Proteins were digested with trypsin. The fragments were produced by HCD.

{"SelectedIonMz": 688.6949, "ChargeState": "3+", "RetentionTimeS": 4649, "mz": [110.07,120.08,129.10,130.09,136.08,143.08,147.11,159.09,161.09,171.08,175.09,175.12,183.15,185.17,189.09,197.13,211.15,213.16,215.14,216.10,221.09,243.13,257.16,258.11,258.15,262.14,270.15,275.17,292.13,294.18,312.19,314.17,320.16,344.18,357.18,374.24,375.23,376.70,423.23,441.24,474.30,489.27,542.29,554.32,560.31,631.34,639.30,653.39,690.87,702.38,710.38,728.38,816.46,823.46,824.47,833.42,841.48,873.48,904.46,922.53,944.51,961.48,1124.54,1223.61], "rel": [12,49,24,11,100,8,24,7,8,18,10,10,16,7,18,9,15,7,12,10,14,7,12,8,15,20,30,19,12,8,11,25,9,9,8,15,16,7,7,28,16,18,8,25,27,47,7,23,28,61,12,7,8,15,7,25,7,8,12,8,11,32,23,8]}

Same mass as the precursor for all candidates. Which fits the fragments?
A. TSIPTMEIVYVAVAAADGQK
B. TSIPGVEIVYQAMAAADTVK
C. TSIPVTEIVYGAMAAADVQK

Best fit: C
The counts of b and y ions that match are 4 for A, 4 for B and 15 for C.

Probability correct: 99%
Peak identities: 147.11: y1, 275.17: y2, 374.24: y3, 489.27: y4, 560.31: y5, 631.34: y6, 702.38: y7, 833.42: y8, 904.46: y9, 961.48: y10, 1124.54: y11, 1223.61: y12, 189.09: b2, 728.38: b7, 841.48: b8, 129.10: y1-H2O, 130.09: y1-NH3, 257.16: y2-H2O, 258.15: y2-NH3, 171.08: b2-H2O, 710.38: b7-H2O, 823.46: b8-H2O, 922.53: b9-H2O, 161.09: a2, 143.08: internal-AA, 183.15: internal-IP-CO, 185.17: internal-IV-CO, 197.13: internal-PV, 211.15: internal-IP, 213.16: internal-IV, 221.09: internal-YG, 258.11: internal-AAD, 292.13: internal-YGA, 320.16: internal-VYG, 344.18: internal-TEI, 357.18: internal-AADV, 136.08: imm(Y)